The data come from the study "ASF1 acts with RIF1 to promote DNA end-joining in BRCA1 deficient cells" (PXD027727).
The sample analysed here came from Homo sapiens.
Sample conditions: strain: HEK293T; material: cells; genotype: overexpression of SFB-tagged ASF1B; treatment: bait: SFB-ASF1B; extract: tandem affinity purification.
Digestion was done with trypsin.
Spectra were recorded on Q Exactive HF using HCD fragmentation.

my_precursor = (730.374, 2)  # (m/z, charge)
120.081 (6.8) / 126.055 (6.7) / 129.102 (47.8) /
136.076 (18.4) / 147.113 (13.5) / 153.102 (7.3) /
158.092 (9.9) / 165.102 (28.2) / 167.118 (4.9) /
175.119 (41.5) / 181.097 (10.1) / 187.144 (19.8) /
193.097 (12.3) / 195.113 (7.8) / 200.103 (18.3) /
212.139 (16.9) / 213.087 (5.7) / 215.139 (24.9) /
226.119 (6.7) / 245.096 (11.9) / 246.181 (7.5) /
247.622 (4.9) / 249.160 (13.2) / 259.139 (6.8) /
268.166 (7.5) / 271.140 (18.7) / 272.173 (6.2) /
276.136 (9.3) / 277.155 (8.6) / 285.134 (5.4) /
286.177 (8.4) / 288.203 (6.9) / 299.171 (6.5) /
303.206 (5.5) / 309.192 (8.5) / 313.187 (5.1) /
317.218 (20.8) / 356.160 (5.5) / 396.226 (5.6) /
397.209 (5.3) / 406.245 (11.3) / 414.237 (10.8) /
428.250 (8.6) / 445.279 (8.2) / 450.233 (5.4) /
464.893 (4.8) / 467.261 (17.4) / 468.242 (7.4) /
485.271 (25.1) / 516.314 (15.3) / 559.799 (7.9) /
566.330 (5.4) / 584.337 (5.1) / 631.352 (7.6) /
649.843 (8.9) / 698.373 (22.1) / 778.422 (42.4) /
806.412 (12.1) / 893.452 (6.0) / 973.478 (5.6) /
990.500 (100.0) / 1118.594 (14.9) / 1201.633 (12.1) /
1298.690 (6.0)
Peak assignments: 175.119 = y1 +R | 631.352 = y5 | 778.422 = y6 +F | 893.452 = y7 +D | 990.500 = y8 +P | 1118.594 = y9 +K | 559.799 = y9^2 | 195.113 = b2 +PP | 158.092 = y1-17 | 973.478 = y8-17 | 1201.633 = y10-64 | 1298.690 = y11-64 | 406.245 = b4-64 | 167.118 = a2 | 698.373 = precursor-64^2 | 120.081 = imm. F
Best candidate: PPM(ox)KPDFSQLQR
Certainty: very high
Mods: oxidation on M3 | Calculated monoisotopic mass: 1458.7289 Da | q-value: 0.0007 | Source protein: Histone chaperone ASF1B (ASF1B, Q9NVP2) | Observed mass: 1458.733 Da | Termini: one end was not made by the enzyme | Order taken from the database: S8-Q11